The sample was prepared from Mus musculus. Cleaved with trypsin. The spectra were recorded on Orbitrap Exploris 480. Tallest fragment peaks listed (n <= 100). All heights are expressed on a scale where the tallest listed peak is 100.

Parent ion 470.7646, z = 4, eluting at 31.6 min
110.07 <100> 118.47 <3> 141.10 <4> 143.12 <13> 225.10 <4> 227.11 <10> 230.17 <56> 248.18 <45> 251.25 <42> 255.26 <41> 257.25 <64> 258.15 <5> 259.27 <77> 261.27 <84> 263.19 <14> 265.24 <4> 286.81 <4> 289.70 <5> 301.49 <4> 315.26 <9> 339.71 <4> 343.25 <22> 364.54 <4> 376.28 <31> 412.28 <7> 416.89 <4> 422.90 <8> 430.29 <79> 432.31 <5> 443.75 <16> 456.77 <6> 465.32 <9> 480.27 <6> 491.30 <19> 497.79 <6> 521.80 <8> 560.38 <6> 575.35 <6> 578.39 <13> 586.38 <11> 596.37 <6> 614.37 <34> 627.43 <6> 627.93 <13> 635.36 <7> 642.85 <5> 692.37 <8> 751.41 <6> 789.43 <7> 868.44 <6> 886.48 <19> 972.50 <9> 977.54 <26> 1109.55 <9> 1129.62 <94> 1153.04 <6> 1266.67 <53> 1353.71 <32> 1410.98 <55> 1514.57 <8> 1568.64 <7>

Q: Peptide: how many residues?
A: 14 residues in total.

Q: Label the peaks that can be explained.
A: 376.28 -> y1 +K(tmt); 491.30 -> y2 +D; 635.36 -> y4 +GS; 692.37 -> y5 +G; 789.43 -> y6 +P; 886.48 -> y7 +P; 443.75 -> y7 2+; 521.80 -> y8 2+ +R; 1129.62 -> y9 +S; 1266.67 -> y10 +H; 422.90 -> y10 3+; 1353.71 -> y11 +S; 343.25 -> b1 +(tmt)-I; 430.29 -> b2 +S; 614.37 -> b4 +PS; 497.79 -> b7 2+ +HSR; 364.54 -> b8 3+ +P; 412.28 -> b2-H2O; 596.37 -> b4-H2O; 977.54 -> b7-NH3; 642.85 -> b11-H2O 2+; 315.26 -> a1; 586.38 -> a4; 225.10 -> SH internal; 110.07 -> H immonium; 230.17 -> tag ion

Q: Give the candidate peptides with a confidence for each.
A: (tmt)-ISPSHSRPPGGSDK(tmt) - very strong, 99%

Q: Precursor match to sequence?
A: The m/z should be 470.7652 in theory, so the error is -1.3 ppm.